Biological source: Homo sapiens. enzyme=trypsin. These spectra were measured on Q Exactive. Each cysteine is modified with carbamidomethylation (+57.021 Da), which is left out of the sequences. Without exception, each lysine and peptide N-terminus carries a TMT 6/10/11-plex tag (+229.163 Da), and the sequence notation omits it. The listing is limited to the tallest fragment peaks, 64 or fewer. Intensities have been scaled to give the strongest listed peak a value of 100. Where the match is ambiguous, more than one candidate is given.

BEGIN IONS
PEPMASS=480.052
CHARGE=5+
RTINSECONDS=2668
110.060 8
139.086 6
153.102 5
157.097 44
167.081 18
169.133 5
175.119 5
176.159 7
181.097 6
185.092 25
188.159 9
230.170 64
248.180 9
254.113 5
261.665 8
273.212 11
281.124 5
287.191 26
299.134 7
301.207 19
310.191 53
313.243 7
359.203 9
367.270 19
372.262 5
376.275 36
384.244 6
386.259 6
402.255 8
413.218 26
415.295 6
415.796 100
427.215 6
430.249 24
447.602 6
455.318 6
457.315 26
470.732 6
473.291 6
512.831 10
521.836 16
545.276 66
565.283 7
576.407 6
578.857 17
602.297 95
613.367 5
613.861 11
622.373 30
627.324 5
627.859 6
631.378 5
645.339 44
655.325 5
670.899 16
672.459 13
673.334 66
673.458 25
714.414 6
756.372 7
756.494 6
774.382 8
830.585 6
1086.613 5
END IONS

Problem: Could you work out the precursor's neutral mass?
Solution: 2395.224 Da, where the mass equals 5 times (m/z − 1.00728).

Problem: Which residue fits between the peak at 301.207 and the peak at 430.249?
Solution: The match is glutamate (E): gap 129.042, residue mass 129.043.

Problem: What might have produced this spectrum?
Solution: AEDGATPSPSNET(ph)PKK
Est. probability: 99%
Other contenders: none found

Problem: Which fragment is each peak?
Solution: 376.28: y(1)+, 367.27: y(2)++, 830.59: y(3)+, 415.80: y(3)++, 301.21: b(1)+, 430.25: b(2)+, 545.28: b(3)+, 602.30: b(4)+, 673.33: b(5)+, 774.38: b(6)+, 457.32: y(4)-H3PO4++, 521.84: y(5)-H3PO4++, 578.86: y(6)-H3PO4++, 622.37: y(7)-H3PO4++, 670.90: y(8)-H3PO4++, 714.41: y(9)-H3PO4++, 655.33: b(5)-H2O+, 756.37: b(6)-H2O+, 273.21: a(1)+, 402.26: a(2)+, 645.34: a(5)+, 157.10: internal-PS-CO, 167.08: internal-PS-H2O, 185.09: internal-PS, 281.12: internal-PSN-H2O, 299.13: internal-PSN, 455.32: internal-PK, 230.17: intact tag

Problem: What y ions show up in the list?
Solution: y1, y2 and y3.